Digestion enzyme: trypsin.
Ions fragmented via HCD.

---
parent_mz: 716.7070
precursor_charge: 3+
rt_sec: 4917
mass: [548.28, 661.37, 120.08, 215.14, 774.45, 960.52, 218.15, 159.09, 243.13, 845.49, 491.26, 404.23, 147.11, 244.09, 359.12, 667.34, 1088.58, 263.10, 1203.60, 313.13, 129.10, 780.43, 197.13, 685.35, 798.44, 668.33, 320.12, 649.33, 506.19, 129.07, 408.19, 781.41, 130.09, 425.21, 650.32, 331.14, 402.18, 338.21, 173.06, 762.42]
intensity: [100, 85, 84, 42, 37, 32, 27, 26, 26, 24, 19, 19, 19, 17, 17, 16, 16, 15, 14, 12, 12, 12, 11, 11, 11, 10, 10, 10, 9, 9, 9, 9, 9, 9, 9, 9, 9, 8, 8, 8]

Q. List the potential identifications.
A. EIIGNGTLFDGADALLGSWAK
Confidence in the match: secure

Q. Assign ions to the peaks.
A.
mz,ion
120.08,imm(F)
129.07,internal GA
129.10,y1-H2O
130.09,y1-NH3
147.11,y1
159.09,imm(W)
173.06,internal DG
215.14,a2
218.15,y2
243.13,b2
244.09,internal DGA
263.10,internal FD
313.13,internal GSW-H2O
320.12,internal FDG
331.14,internal GSW
338.21,b3-H2O
359.12,internal DGAD
402.18,internal GSWA
404.23,y3
491.26,y4
548.28,y5
661.37,y6
667.34,b7-H2O
668.33,b7-NH3
685.35,b7
774.45,y7
780.43,b8-H2O
781.41,b8-NH3
798.44,b8
845.49,y8
960.52,y9
1088.58,y11
1203.60,y12

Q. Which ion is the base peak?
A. Ion y5 is the peak at m/z 548.28: the last 5 residues (GSWAK), charge 1+.

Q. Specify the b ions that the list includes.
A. b2, b7 and b8.

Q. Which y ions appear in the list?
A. y1, y2, y3, y4, y5, y6, y7, y8, y9, y11 and y12.